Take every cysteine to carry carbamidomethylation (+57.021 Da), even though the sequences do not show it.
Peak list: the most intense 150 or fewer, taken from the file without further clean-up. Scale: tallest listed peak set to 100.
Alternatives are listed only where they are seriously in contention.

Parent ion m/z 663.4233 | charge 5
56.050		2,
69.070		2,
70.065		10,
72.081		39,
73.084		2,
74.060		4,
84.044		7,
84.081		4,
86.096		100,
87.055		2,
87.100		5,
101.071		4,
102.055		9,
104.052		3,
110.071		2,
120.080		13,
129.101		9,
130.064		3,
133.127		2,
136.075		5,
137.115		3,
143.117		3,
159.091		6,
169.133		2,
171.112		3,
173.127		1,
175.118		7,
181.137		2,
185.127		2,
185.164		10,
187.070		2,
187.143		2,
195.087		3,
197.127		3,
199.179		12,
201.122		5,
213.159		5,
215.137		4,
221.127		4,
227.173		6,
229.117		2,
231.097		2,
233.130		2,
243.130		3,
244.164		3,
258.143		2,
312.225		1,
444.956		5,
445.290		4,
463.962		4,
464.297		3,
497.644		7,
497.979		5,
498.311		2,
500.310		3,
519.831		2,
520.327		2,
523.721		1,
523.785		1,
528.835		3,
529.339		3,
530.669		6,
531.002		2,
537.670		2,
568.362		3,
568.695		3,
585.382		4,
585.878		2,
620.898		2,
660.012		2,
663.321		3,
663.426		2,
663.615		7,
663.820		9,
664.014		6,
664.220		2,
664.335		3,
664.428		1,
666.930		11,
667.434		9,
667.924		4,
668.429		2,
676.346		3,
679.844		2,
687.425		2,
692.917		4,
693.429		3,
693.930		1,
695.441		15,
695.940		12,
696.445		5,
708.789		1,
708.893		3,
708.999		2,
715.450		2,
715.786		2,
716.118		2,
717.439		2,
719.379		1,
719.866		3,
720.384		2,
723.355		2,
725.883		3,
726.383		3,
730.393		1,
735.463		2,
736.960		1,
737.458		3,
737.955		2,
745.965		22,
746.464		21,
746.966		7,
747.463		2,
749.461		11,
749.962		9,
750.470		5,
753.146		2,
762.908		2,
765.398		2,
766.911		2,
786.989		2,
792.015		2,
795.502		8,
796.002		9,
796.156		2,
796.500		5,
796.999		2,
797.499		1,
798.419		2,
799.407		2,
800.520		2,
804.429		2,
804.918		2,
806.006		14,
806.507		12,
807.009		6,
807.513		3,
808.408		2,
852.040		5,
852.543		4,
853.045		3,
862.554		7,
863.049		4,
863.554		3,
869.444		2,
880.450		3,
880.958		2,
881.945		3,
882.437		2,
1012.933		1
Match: GKRVVFLKQLASGLLLVTGPLVLNRVPLRR
Certainty: 90%
Precursor mass error: +1.2 ppm
Protein: Large ribosomal subunit protein eL6 (RPL6, Q02878)
Protein positions: 159-188
Measured neutral mass: 3312.080 Da
Order taken from the database: G1-F6, K8-Q9, S12-G13, L21-R29
Marked peaks: 70.065: immonium P; 72.081: immonium V; 73.084: immonium V isotope; 74.060: immonium T; 84.044: immonium Q-NH3; 84.081: immonium K-NH3; 86.096: immonium L/I; 87.055: immonium N; 87.100: immonium L/I isotope; 101.071: immonium Q; 120.080: immonium F; 143.117: int GL-CO; 169.133: int VP-CO; 171.112: int GL; 173.127: int VT-CO; 175.118: y1; 185.127: int LA; 185.164: int LV-CO; 197.127: int VP; 199.179: int LL-CO; 201.122: int VT; 213.159: int LV; 227.173: int LL; 258.143: int SGL; 444.956: y11³⁺; 445.290: y11³⁺ isotope; 463.962: y12³⁺; 464.297: y12³⁺ isotope; 497.644: y13³⁺; 497.979: y13³⁺ isotope; 498.311: y13³⁺ 2nd isotope; 519.831: b9-H2O²⁺; 520.327: b9-NH3²⁺; 528.835: b9²⁺; 529.339: b9²⁺ isotope; 530.669: y14³⁺; 531.002: y14³⁺ isotope; 537.670: b15³⁺; 568.362: y15³⁺; 568.695: y15³⁺ isotope; 585.382: b10²⁺; 585.878: b10²⁺ isotope; 620.898: b11²⁺; 660.012: precursor-NH3⁵⁺; 666.930: y11²⁺; 667.434: y11²⁺ isotope; 687.425: b6; 692.917: b13²⁺; 693.429: b20³⁺; 695.441: y12²⁺; 695.940: y12²⁺ isotope; 696.445: y12²⁺ 2nd isotope; 715.450: y20³⁺; 715.786: y20³⁺ isotope; 716.118: y20³⁺ 2nd isotope; 736.960: y13-H2O²⁺; 737.458: y13-NH3²⁺; 737.955: y13-NH3²⁺ isotope; 745.965: y13²⁺; 746.464: y13²⁺ isotope; 746.966: y13²⁺ 2nd isotope; 747.463: y13²⁺ 3rd isotope; 749.461: b14²⁺; 749.962: b14²⁺ isotope; 750.470: b14²⁺ 2nd isotope; 753.146: y21³⁺; 786.989: y14-NH3²⁺; 795.502: y14²⁺; 796.002: y14²⁺ isotope; 796.500: y14²⁺ 2nd isotope; 796.999: y14²⁺ 3rd isotope; 800.520: b7; 806.006: b15²⁺; 806.507: b15²⁺ isotope; 807.009: b15²⁺ 2nd isotope; 807.513: b15²⁺ 3rd isotope; 852.040: y15²⁺; 852.543: y15²⁺ isotope; 853.045: y15²⁺ 2nd isotope; 862.554: b16²⁺; 863.049: b16²⁺ isotope; 863.554: b16²⁺ 2nd isotope

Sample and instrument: Taxonomy: Homo sapiens. Conditions of this sample: strain: U2OS; material: cells; method: SILAC labelling, Q Exactive. Digestion enzyme: trypsin. How were the ions fragmented? By HCD.